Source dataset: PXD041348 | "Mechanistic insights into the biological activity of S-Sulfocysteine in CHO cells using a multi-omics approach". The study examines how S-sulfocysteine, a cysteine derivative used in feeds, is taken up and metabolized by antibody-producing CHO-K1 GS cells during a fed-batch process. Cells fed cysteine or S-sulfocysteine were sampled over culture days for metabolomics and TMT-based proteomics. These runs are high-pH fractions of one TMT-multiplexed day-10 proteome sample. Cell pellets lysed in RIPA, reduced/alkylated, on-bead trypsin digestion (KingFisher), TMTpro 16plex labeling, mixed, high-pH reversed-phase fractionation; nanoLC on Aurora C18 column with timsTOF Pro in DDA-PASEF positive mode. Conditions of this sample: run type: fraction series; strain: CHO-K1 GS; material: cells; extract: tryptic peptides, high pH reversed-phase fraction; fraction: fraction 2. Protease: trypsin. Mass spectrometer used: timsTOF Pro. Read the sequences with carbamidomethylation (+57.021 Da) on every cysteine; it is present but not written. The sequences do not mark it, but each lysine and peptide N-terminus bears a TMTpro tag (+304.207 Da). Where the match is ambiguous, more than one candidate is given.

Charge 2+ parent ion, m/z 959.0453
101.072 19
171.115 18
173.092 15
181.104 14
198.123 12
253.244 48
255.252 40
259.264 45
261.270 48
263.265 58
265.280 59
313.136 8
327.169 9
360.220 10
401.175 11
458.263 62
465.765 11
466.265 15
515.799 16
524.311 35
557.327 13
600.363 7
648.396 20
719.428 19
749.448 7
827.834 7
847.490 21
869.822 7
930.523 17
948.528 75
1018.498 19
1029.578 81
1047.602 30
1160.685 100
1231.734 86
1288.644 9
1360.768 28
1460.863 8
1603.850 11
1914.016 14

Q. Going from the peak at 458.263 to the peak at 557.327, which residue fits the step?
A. A gap of 99.064 fits valine (V), residue mass 99.068.

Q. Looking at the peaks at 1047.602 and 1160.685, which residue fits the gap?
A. Observed difference: 113.083. Matching residue: leucine or isoleucine (L/I). Residue mass: 113.084.

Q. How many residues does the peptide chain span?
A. 15 residues long.

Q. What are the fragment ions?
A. b8 (1160.685) | b9 (1231.734) | b7-H2O (1029.578) | b6 (948.528) | y4 (458.263) | b7 (1047.602) | b10 (1360.768) | b5 (847.490) | b3 (648.396) | b4 (719.428) | Q immonium (101.072) | b6-H2O (930.523) | y5 (557.327) | int PTQ (327.169)

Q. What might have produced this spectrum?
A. ETLAQTVLAEVPTQL, probability 99%

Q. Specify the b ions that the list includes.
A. b3, b4, b5, b6, b7, b8, b9 and b10.

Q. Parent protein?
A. Copine-1 (LOC100756430, A0A9J7H1G1), residues 1421 to 1435.

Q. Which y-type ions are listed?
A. y4 and y5.